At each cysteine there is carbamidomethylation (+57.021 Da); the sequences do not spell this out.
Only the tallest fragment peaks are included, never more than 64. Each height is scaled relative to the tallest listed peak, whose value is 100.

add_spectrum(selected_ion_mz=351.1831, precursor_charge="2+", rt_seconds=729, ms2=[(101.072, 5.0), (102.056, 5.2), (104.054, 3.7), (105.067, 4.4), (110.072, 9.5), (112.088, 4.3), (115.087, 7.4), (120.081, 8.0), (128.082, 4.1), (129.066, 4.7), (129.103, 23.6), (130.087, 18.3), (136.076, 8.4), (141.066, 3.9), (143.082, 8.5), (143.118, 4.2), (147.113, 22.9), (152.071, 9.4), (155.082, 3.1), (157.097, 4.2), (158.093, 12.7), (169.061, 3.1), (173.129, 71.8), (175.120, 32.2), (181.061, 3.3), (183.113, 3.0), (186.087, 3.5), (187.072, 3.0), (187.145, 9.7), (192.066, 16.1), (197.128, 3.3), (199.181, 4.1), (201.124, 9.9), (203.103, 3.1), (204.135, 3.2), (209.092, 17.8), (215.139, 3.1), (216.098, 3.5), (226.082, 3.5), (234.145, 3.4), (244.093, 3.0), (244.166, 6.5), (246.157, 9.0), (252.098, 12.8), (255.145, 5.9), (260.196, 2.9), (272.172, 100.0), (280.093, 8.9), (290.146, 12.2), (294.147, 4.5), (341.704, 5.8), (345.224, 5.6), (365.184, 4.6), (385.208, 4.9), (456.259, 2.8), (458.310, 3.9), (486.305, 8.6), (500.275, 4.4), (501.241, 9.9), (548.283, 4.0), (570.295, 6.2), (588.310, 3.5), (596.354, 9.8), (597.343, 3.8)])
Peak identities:
imm(R-NH3): 112.088
y1-NH3+: 158.093
y1+: 175.120
y2-NH3+: 255.145
y2+: 272.172
Putative peptide: TSPGSPR
Match probability: 0.30

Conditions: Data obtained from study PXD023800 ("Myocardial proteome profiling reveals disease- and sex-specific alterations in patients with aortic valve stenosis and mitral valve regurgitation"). Organism(s): Homo sapiens. Recorded for this sample: run type: pooled QC; method: Q Exactive HF-X, label-free data-dependent acquisition, unfractionated. Proteins were cut into peptides with trypsin. Tandem mass spectra were obtained by HCD.